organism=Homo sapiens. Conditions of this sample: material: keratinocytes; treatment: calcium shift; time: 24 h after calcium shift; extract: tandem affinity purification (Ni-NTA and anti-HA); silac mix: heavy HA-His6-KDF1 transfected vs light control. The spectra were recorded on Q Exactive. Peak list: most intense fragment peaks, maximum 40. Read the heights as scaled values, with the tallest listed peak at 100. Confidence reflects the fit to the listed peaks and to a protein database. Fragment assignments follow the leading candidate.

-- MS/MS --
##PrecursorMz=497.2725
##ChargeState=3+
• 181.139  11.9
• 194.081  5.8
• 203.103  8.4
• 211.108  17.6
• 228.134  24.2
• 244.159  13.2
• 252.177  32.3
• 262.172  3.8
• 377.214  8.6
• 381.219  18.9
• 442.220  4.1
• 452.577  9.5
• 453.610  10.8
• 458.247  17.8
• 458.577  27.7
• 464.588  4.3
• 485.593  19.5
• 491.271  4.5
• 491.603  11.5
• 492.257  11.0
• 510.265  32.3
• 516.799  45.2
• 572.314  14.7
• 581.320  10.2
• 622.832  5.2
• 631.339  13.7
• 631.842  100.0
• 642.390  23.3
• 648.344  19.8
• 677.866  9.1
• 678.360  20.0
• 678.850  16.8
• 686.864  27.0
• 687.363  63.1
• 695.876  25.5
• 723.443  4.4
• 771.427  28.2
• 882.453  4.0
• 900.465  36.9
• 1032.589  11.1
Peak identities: y1 +R[+6.0201] at 181.139, y2 +A at 252.177, y3 +E at 381.219, y4 +E at 510.265, y5 +K[+4.0251] at 642.390, y6 +E at 771.427, y7 +E at 900.465, y8 +K[+4.0251] at 1032.589, y8^2+ at 516.799, y9^2+ +E at 581.320, y10^2+ +T at 631.842, y11^2+ +Q at 695.876, b2 +VQ at 228.134, y4-H2O at 492.257, y6-H2O^2+ at 377.214, y7-H2O at 882.453, y7-NH3^2+ at 442.220, y10-H2O^2+ at 622.832, y11-H2O^2+ at 686.864, y11-NH3^2+ at 687.363, b2-NH3 at 211.108, prec-H2O^3+ at 491.271, prec-NH3^3+ at 491.603, internal-EK[+4.0251]-H2O at 244.159, internal-EK[+4.0251] at 262.172
Best hit: VQTEK[+4.0251]EEK[+4.0251]EEAR[+6.0201] (prob. 99%)
Modified residues: a SILAC label on K5, a SILAC label on K8 and a heavy SILAC label on R12; Molecular formula: C54[13C]6H94[2H]8N18O25; Calculated monoisotopic mass: 1488.7967 Da; Bonds covered: 11 of 11; Protein: Pre-mRNA-processing factor 40 homolog A (PRPF40A, O75400); Protein's organism: Homo sapiens; Residues whose order the peaks leave open: none